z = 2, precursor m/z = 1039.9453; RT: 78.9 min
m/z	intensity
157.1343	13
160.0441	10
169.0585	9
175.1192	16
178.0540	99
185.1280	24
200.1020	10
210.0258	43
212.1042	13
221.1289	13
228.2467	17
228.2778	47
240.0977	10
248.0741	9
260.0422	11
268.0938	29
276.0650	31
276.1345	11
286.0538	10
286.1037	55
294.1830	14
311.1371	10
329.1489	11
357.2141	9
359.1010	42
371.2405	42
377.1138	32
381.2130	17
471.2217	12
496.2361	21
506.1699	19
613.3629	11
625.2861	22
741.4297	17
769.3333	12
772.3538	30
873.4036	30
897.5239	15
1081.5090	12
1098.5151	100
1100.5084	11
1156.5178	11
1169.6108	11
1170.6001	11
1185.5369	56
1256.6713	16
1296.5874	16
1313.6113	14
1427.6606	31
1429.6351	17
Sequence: DC[Carbamidomethyl]TFQNQSPQTFEDSFK
Probability: 99%
Alternatives: nothing close
Backbone bonds with an ion: 12 of 16
Assignments:
a2	248.0741
b2	276.0650
int FQ	276.1345
y2	294.1830
b3-H2O	359.1010
b3	377.1138
y3	381.2130
y4	496.2361
b4-H2O	506.1699
y5	625.2861
y6	772.3538
y7	873.4036
y9	1098.5151
y10	1185.5369
y11-NH3	1296.5874
y11	1313.6113
y12	1427.6606

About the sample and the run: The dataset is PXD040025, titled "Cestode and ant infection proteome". The sample originates from Temnothorax nylanderi. The peptides result from digestion with trypsin. Fragmentation by HCD; spectra measured on Q Exactive HF.